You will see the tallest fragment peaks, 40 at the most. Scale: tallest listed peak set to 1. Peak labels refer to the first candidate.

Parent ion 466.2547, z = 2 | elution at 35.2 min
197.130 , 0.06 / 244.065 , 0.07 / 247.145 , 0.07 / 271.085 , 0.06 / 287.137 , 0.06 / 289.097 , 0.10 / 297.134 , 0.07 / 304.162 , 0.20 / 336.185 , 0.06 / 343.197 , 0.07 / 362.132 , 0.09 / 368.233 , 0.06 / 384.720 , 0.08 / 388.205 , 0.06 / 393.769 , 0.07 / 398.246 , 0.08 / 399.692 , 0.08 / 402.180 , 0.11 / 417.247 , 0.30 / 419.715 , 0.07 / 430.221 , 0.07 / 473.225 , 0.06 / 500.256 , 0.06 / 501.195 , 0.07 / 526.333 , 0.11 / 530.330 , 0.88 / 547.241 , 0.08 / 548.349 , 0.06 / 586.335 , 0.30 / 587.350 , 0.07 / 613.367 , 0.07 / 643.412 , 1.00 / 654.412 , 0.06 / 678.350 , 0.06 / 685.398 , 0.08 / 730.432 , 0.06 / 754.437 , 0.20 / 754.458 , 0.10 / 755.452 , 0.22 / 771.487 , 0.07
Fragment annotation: y2 at 304.162, y3 at 417.247, y4 at 530.330, y5 at 643.412, b2 at 289.097, b3 at 402.180, y2-NH3 at 287.137, b2-H2O at 271.085
Putative peptide: C[Carbamidomethyl]QLLLER
Reliability: 99%
Also possible: none found
Molecular formula: C39H70N12O12S
Precursor error: -0.9 ppm
Explained intensity: 49%
Bond coverage: 4 of 6
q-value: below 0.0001
From protein: Exportin-7 (XPO7, Q9UIA9)
Organism: Homo sapiens
Residues whose order the peaks leave open: C1-Q2, E6-R7

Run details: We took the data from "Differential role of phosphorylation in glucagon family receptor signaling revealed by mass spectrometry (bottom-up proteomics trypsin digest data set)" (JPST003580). Source species: Homo sapiens. Sample conditions: strain: FreeStyle 293-F; material: cells; treatment: glucagon (1-29); dose: 1 µM; time: 10 min. The digest was prepared with trypsin.